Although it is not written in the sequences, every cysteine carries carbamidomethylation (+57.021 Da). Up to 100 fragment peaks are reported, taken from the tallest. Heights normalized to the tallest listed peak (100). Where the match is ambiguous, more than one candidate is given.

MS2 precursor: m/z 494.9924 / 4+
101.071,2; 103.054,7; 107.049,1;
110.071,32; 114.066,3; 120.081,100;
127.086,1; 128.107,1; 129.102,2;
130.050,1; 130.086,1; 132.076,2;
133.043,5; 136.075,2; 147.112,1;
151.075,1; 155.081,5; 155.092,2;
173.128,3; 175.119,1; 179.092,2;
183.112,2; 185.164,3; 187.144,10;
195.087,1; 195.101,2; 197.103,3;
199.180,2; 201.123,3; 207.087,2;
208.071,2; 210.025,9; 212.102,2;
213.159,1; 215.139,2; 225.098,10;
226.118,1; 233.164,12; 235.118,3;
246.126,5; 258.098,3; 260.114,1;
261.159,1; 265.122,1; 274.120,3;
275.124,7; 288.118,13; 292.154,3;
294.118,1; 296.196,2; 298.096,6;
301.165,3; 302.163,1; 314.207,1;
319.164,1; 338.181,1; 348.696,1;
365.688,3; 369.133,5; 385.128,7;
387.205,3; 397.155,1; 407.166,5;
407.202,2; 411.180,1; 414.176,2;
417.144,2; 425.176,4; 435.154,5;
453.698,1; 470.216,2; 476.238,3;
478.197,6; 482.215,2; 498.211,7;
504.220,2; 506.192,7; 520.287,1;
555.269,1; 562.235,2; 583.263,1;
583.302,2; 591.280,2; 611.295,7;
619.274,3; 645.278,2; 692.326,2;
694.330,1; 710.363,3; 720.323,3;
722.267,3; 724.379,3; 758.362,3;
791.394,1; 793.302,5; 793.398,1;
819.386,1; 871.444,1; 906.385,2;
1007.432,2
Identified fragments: 110.07 imm(H), 120.08 imm(F), 127.09 internal PG-CO, 133.04 imm(C(cam)), 155.08 internal PG, 173.13 internal LS-CO, 183.11 internal LS-H2O, 185.16 internal LV-CO, 187.14 internal TL-CO, 197.10 internal SH-CO, 201.12 internal LS, 207.09 internal SH-H2O, 213.16 internal LV, 215.14 internal TL, 225.10 internal SH, 233.16 a_2, 235.12 internal HP, 246.13 internal CL-CO, 261.16 b_2, 274.12 internal CL, 275.12 internal HH, 288.12 y_3, 296.20 internal LVT-H2O, 298.10 internal HC, 314.21 internal LVT, 338.18 internal LSH, 369.13 internal ACH, 385.13 internal SHC, 387.21 internal CLL, 397.16 y_7 2+, 407.17 y_4-H2O, 407.20 y_11 3+, 411.18 internal HCL, 425.18 y_4, 435.15 internal CHH, 453.70 y_8 2+, 482.22 internal LACH, 498.21 internal LSHC, 504.22 y_9 2+, 506.19 internal ACHH, 562.24 y_5, 645.28 b_5, 722.27 y_6, 758.36 b_6, 793.30 y_7, 871.44 b_7, 906.39 y_8, 1007.43 y_9
Best hit: FLSHCLLVTLACHHPGD (prob. 99%)
Modified residues: only the fixed ones
Elemental formula: C87H133N25O24S2
Calculated monoisotopic mass: 1975.9397 Da
Intensity explained: 73%
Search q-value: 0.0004
Precursor neutral mass: 1975.940 Da
Specificity: one end was not made by the enzyme
Order not fixed by the main ion series: F1-L2, S3-C5, P15-D17

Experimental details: The sample material stems from Rattus norvegicus. Sample conditions: method: nanoLC-MS/MS, data-dependent acquisition, label-free. The proteins were cleaved with trypsin.